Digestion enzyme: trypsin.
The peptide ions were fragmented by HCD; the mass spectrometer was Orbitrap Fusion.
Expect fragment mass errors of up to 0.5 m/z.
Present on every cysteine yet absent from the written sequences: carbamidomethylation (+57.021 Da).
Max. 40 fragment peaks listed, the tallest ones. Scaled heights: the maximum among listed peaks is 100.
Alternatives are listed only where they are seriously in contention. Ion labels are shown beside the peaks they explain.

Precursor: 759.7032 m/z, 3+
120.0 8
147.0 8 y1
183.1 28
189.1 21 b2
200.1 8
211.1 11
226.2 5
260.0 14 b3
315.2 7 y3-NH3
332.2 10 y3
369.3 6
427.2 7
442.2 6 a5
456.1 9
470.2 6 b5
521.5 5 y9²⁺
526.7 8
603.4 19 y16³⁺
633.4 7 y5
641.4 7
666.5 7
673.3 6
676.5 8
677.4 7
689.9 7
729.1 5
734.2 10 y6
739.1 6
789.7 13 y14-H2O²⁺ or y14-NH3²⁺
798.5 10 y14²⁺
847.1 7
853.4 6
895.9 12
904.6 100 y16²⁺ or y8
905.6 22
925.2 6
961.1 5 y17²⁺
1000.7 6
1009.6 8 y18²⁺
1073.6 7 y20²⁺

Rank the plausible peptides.
  MGAPLPDQDTPLHGLTWDQGK - 99%

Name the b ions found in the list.
b2, b3 and b5.

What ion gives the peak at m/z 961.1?
For m/z 961.1, the assignment is y17²⁺: the last 17 residues (LPDQDTPLHGLTWDQGK), charge 2+.